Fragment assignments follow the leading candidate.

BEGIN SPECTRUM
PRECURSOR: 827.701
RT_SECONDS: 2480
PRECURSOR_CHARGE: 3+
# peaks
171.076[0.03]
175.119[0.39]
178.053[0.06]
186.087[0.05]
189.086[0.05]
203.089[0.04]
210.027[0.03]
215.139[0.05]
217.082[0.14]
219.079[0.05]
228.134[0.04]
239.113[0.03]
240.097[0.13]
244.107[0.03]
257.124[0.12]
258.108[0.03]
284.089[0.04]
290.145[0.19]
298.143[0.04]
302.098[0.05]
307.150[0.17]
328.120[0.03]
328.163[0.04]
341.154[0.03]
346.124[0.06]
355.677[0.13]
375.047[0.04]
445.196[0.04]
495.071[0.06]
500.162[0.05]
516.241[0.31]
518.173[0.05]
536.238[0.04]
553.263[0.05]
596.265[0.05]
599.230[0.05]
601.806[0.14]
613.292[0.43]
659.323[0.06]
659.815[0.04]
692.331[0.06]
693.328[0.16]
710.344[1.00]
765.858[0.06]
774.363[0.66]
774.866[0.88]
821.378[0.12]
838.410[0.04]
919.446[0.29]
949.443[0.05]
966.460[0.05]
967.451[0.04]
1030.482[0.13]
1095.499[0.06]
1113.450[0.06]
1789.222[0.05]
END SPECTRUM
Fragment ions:
175.119  y1
186.087  internal GQ
189.086  a2
217.082  b2
228.134  internal VQ
240.097  internal EQ-H2O
244.107  internal GW
257.124  internal QQ
258.108  internal EQ
284.089  internal EGD-H2O
290.145  y2
298.143  y5-H2O^2
302.098  internal EGD
307.150  y5^2
328.163  internal QAAG
346.124  b3
355.677  y6^2
500.162  b5-H2O
516.241  y4
518.173  b5
536.238  internal PPPED
596.265  y5-NH3
599.230  b6-H2O
613.292  y5
692.331  y6-H2O
710.344  y6
821.378  y7-NH3
838.410  y7
949.443  y8-NH3
966.460  y8
1095.499  y9
Top hit: SEEGDVQAAGQAGWEQQPPPEDR (confidence 99%)
Mods: none | Molecular formula: C103H153N31O41 | Theoretical neutral mass: 2480.0840 Da | Matched intensity: 56% | Bond coverage: 11 of 22 | Protein match: Zygote arrest protein 1 (Zar1, Q80SU3) | Protein positions: 186-208 | Neutral mass: 2480.081 Da | Order not fixed by the main ion series: S1-E2, G4-D5, V6-W14, P20-E21

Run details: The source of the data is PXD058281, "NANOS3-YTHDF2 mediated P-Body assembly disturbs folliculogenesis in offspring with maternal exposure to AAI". The biological source of the sample is Mus musculus. Experimental condition: extract: DDX6 immunoprecipitation. Digestion of the proteins employed trypsin. Fragment spectra were generated by HCD and measured on Q Exactive HF.